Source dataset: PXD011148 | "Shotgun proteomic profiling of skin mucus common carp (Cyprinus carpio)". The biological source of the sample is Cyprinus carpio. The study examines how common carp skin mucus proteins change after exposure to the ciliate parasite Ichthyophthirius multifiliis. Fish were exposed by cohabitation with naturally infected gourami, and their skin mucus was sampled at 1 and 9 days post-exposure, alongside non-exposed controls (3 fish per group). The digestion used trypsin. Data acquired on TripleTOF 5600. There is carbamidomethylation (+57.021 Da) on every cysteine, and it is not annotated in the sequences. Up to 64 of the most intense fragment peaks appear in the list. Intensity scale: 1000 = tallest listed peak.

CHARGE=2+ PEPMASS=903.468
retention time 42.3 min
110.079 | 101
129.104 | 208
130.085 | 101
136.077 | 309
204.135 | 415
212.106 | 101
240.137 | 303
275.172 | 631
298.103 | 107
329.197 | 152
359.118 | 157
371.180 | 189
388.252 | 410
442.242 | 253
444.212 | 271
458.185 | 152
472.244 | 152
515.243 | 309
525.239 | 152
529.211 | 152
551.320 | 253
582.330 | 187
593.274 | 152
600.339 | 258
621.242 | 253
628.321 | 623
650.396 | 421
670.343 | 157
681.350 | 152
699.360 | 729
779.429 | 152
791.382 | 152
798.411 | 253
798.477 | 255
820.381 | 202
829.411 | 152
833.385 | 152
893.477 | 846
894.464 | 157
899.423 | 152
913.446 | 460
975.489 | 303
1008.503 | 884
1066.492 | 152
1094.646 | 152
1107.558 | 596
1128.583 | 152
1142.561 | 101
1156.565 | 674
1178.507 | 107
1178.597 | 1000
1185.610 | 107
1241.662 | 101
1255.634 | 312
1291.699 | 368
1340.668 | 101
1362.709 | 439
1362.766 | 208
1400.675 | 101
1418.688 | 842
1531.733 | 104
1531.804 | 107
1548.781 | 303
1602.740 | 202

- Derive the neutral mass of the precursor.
  Take the m/z, subtract 1.00728, multiply what remains by 2, and you get 1804.921 Da.

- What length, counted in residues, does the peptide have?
  Residues: 18.

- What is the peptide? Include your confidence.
  KEADALAVDGGEVYIAGK - firm, 99%

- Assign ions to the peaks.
  - 129.104: y1-H2O
- 130.085: y1-NH3
- 136.077: immonium Y
- 204.135: y2
- 240.137: b2-H2O
- 275.172: y3
- 359.118: int. DGGE
- 388.252: y4
- 444.212: b4
- 515.243: b5
- 551.320: y5
- 600.339: a6
- 628.321: b6
- 650.396: y6
- 681.350: b7-H2O
- 699.360: b7
- 779.429: y7
- 893.477: y9
- 894.464: precursor-H2O++
- 913.446: b9
- 1008.503: y10
- 1107.558: y11
- 1156.565: b12
- 1178.597: y12
- 1255.634: b13
- 1291.699: y13
- 1362.709: y14
- 1400.675: b14-H2O
- 1418.688: b14
- 1531.733: b15
- 1548.781: y16